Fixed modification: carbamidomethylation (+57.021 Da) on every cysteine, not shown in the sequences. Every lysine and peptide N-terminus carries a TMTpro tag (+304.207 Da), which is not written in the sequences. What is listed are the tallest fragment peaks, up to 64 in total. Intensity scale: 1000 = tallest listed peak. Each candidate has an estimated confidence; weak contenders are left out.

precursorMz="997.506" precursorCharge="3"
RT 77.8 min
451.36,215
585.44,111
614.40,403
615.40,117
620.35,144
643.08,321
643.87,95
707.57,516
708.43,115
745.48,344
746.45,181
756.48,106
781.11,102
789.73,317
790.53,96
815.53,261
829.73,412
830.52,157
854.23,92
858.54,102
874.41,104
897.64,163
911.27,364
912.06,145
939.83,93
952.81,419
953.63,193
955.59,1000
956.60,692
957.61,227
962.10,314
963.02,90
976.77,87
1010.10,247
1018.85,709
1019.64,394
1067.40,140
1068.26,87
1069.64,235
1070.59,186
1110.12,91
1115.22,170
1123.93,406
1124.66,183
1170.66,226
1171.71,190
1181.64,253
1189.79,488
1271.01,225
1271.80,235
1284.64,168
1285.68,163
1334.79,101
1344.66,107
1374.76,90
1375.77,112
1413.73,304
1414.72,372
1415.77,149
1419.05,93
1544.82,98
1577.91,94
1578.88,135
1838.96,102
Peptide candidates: {"QWGHNELDEPFYTNPIMYK": 0.99}
PTMs: only the fixed ones | Molecular formula: C126[13C]14H202N28[15N]4O38S | Bond coverage: 11 of 18 | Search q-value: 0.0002 | Source protein: 2-oxoadipate dehydrogenase complex component E1 (DHTKD1, Q96HY7) | Protein positions: 432-450 | Measured neutral mass: 2989.496 Da | Residues the ladder does not order: Q1-L7, P10-F11
Assigned peaks:
451.36 → y1+
585.44 → b7++
614.40 → y2+
615.40 → y2+ 13C
643.08 → b8++
707.57 → b9++
745.48 → y3+
746.45 → y3+ 13C
789.73 → y10++
829.73 → b11++
854.23 → y11++
858.54 → y4+
911.27 → b12++ or y12++
955.59 → y5+
956.60 → y5+ 13C
1018.85 → b14++
1067.40 → b15++
1069.64 → y6+
1070.59 → y6+ 13C
1123.93 → b16++
1170.66 → y7+
1171.71 → y7+ 13C
1284.64 → b8+
1285.68 → b8+ 13C
1413.73 → b9+
1577.91 → y10+

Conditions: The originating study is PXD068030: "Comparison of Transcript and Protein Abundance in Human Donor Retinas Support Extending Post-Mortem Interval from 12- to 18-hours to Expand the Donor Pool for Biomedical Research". The sample comes from Homo sapiens. Experimental condition: material: retina (macular punch inferior to fovea); mixed in multiplex: post-mortem interval 12 h and 18 h, 7 donors; fraction: high pH fraction 29% acetonitrile. Digestion: trypsin. Instrument and fragmentation method: Orbitrap Eclipse, CID. MS2 resolution: low (0.5 m/z tolerance).